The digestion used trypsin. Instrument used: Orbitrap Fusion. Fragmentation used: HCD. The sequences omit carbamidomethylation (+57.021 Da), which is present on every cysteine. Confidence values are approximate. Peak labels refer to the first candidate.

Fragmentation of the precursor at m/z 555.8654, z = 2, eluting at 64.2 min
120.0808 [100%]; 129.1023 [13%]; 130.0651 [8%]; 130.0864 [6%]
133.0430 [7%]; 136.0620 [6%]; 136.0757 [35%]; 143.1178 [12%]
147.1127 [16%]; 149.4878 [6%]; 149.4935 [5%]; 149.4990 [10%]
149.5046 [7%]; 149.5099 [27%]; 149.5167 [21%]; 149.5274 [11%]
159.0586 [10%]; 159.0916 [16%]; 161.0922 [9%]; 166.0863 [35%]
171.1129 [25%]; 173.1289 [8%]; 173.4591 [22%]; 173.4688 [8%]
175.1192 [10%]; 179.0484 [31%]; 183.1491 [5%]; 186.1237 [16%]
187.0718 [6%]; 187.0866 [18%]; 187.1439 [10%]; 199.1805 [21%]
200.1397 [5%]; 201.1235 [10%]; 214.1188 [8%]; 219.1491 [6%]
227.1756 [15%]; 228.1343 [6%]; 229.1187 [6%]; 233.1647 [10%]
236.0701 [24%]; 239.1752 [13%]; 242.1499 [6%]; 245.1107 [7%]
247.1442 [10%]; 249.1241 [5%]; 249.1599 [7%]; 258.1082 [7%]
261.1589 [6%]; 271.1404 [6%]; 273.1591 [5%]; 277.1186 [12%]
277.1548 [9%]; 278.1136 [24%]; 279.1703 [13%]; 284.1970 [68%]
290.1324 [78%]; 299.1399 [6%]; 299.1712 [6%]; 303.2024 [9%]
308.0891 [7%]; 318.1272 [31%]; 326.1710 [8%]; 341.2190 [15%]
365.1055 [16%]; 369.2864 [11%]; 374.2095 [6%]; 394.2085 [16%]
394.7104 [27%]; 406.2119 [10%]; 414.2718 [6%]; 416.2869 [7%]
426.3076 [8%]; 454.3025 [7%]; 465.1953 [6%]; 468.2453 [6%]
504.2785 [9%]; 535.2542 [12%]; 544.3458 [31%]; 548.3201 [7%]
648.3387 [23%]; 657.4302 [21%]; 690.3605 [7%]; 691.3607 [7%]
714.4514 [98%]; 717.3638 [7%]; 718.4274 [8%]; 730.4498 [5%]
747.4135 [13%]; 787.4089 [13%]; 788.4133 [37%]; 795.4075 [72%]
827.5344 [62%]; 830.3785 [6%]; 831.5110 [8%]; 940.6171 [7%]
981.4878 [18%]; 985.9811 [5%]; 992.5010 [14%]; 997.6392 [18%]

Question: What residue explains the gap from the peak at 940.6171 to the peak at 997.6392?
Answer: With a residue mass of 57.0215, glycine (G) matches the gap of 57.0221.

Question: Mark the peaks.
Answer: y1 147.1127 | y3 303.2024 | y4 416.2869 | y6 544.3458 | y7 657.4302 | y8 714.4514 | y9 827.5344 | y9(2+) 414.2718 | y10 940.6171 | y11 997.6392 | b2 171.1129 | b3 284.1970 | b5 454.3025 | y1-H2O 129.1023 | y1-NH3 130.0864 | a2 143.1178 | a5 426.3076 | GLG internal 228.1343 | LGA internal 242.1499 | GLGA internal 299.1712 | GIIG internal 341.2190

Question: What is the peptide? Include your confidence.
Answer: LGIIGLGAIGVK
Est. probability: 99%
Close rivals: -

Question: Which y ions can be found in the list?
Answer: y1, y3, y4, y6, y7, y8, y9, y10 and y11.

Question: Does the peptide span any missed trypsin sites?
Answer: No.